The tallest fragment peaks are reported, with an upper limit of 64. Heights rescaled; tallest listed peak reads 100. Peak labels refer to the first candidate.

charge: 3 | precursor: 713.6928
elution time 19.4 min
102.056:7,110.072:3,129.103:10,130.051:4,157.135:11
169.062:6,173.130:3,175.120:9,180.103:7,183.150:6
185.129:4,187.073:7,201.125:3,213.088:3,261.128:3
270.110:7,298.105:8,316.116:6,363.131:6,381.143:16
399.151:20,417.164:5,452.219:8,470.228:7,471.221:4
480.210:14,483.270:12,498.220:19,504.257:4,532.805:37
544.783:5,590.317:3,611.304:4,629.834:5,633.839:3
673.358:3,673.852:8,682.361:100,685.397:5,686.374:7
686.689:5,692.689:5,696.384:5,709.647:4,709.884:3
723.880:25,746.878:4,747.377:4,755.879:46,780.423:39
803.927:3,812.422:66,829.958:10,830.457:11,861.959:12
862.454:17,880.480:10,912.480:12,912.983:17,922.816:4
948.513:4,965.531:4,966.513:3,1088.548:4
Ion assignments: {"y12++": 682.361, "y14++": 812.422, "y13++": 755.879, "y14-CH4SO++": 780.423, "y9++": 532.805, "y13-CH4SO++": 723.880, "b4-H2O+": 399.151, "b5-H2O+": 498.220, "y15++ 13C": 862.454, "y16++ 13C": 912.983, "y8++": 483.270, "y15++": 861.959, "y16++": 912.480, "y15-CH4SO++ 13C": 830.457, "y16-CH4SO++": 880.480, "y15-CH4SO++": 829.958, "y1+": 175.120, "y12-NH3++": 673.852, "b3-H2O+": 298.105, "b2+": 187.073, "a1+": 102.056, "b3+": 316.116, "b2-H2O+": 169.062, "b4+": 417.164, "b6-H2O+": 611.304, "y13-H2O++ 13C": 747.377, "y8+": 965.531, "y8-NH3+": 948.513, "y13-H2O++": 746.878, "TV internal": 201.125, "y10++": 590.317, "TV-CO internal": 173.130, "y11++": 633.839, "IM[+15.9949] internal": 261.128, "y12-H2O++": 673.358, "immonium H": 110.072}
Top candidate: EGETVIM[+15.9949]PSDVPHSLEARR
Match confidence: high, 99%
Mods: oxidation on M7
Precursor mass error: +6.5 ppm
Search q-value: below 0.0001
Protein: Cupin domain protein (DEACI_0772, A0A8S0W3G4)
Location: 82-100
Protein's organism: Acididesulfobacillus acetoxydans
Stretches of unproven order: E1-G2, P12-R18

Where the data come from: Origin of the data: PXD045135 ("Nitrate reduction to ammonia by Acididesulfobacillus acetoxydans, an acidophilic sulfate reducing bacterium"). Sample: Acididesulfobacillus acetoxydans. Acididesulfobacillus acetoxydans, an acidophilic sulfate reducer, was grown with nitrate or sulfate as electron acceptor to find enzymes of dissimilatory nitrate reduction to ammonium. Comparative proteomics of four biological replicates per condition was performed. Conditions of this sample: strain: DSM 29876; material: cells; medium: anoxic basal medium with glycerol and yeast extract; time: mid-exponential phase; treatment: nitrate as electron acceptor (20 mM nitrate). Protease used: trypsin. Fragmentation: HCD; instrument: Orbitrap Exploris 480.